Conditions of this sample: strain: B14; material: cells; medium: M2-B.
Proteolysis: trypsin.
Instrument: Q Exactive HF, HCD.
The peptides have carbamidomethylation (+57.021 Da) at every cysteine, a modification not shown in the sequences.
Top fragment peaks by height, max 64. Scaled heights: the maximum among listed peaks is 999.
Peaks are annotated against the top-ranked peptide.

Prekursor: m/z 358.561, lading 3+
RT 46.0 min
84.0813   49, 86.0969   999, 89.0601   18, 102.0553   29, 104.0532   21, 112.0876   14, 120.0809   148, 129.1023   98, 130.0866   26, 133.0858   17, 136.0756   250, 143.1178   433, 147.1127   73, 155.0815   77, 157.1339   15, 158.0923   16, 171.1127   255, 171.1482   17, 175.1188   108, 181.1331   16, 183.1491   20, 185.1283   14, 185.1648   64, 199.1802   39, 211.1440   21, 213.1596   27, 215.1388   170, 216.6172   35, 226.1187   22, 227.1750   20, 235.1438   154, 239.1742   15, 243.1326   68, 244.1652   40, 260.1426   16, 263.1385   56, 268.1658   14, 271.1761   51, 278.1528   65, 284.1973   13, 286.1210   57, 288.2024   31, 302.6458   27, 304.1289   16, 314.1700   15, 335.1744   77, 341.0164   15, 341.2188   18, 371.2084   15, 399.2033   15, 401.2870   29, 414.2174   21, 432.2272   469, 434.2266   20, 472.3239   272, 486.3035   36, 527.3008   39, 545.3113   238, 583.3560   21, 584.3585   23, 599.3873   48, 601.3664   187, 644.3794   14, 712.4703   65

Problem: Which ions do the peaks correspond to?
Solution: 147.1127 [y1 +K], 244.1652 [y2 +P], 486.3035 [y4 +NK], 599.3873 [y5 +L], 712.4703 [y6 +L], 263.1385 [b2 +VY], 129.1023 [y1-H2O], 130.0866 [y1-NH3], 235.1438 [a2], 341.2188 [int(LLN)], 84.0813 [imm(K-NH3)], 86.0969 [imm(L/I)], 136.0756 [imm(Y)]

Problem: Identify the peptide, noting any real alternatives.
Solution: VYVLLNKPK
Probability: 0.99
Apparently also in the isolation window: AVIPGMK (2+, m/z 358.21): 171.1127 [b2], 278.1528 [y2], 284.1973 [b3], 335.1744 [y3], 432.2272 [y4], 545.3113 [y5], 644.3794 [y6]